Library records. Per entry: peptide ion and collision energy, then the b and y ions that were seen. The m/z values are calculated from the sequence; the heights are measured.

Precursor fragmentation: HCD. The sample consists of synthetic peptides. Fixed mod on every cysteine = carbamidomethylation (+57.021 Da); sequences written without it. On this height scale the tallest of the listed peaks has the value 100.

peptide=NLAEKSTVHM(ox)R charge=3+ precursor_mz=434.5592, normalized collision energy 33
    175.1190	38.1 = y1
    228.1343	36.5 = b2
    230.1103	10.3 = y3++
    299.1714	8.6 = b3
    322.1544	23.4 = y2
    373.6843	14.0 = y6++
    428.2140	12.3 = b4
    437.7318	57.5 = y7++
    459.2133	65.0 = y3
    502.2531	10.2 = y8++
    537.7717	87.8 = y9++
    558.2817	27.9 = y4
    594.3137	18.3 = y10++
    659.3293	28.1 = y5
    746.3614	100.0 = y6
    874.4564	20.2 = y7

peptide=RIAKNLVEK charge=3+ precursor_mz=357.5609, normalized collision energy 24
    147.1128	62.2 = y1
    270.1924	17.4 = b2
    276.1554	44.3 = y2
    292.1874	33.2 = b5++
    341.2296	77.8 = b3
    348.7294	31.1 = b6++
    375.2238	100.0 = y3
    398.2636	19.2 = b7++
    462.7849	36.8 = b8++
    469.3245	88.3 = b4
    488.3079	78.9 = y4
    602.3508	66.5 = y5

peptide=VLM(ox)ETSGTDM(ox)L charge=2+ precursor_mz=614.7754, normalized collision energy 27
    132.1019	100.0 = y1
    213.1598	44.6 = b2
    279.1373	61.6 = y2
    360.1952	42.7 = b3
    394.1642	16.3 = y3
    489.2378	24.1 = b4
    590.2854	16.5 = b5
    639.2654	21.0 = y6
    677.3174	15.6 = b6
    950.4135	21.0 = b9

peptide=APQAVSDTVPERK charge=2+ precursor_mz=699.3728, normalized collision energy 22
    147.1128	3.8 = y1
    297.1557	7.2 = b3
    303.2139	16.4 = y2
    368.1928	36.0 = b4
    467.2613	57.4 = b5
    529.3093	100.0 = y4
    551.2986	5.0 = y10++
    554.2933	13.0 = b6
    615.3279	53.3 = y11++
    626.3200	5.2 = b12++
    628.3777	5.5 = y5
    663.8542	37.9 = y12++
    669.3203	48.7 = b7
    729.4254	63.6 = y6
    770.3679	13.4 = b8
    844.4523	24.4 = y7
    869.4363	50.9 = b9
    931.4843	87.8 = y8
    1030.5527	33.3 = y9
    1095.5317	7.3 = b11
    1101.5898	24.1 = y10
    1229.6484	7.4 = y11

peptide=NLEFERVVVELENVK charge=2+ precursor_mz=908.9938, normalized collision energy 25
    147.1128	66.9 = y1
    228.1343	18.9 = b2
    246.1812	49.7 = y2
    357.1768	16.4 = b3
    360.2242	86.5 = y3
    489.2667	24.8 = y4
    504.2453	16.0 = b4
    602.3508	89.7 = y5
    608.3220	44.8 = b10++
    664.8641	24.8 = b11++
    729.3854	48.1 = b12++
    730.9090	24.9 = y12++
    786.4069	27.6 = b13++
    830.4618	66.7 = y7
    835.9410	100.0 = b14++
    987.5258	83.2 = b8
    1086.5942	98.5 = b9
    1215.6368	94.3 = b10
    1328.7208	28.9 = b11
    1457.7634	56.2 = b12
    1670.8748	24.0 = b14

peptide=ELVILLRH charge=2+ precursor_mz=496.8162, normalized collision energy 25
    156.0768	26.0 = y1
    243.1339	64.9 = b2
    269.6766	2.2 = y4++
    312.1779	14.4 = y2
    326.2187	12.9 = y5++
    342.2024	33.1 = b3
    375.7529	34.5 = y6++
    425.2619	40.1 = y3
    432.2949	7.6 = y7++
    455.2864	9.8 = b4
    538.3460	87.2 = y4
    568.3705	4.1 = b5
    651.4301	100.0 = y5
    681.4545	0.5 = b6
    750.4985	63.8 = y6
    837.5557	19.5 = b7
    863.5825	0.6 = y7

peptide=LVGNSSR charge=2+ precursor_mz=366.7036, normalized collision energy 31
    175.1190	13.8 = y1
    213.1598	8.1 = b2
    349.1830	3.6 = y3
    463.2259	4.5 = y4
    520.2474	100.0 = y5
    619.3158	24.3 = y6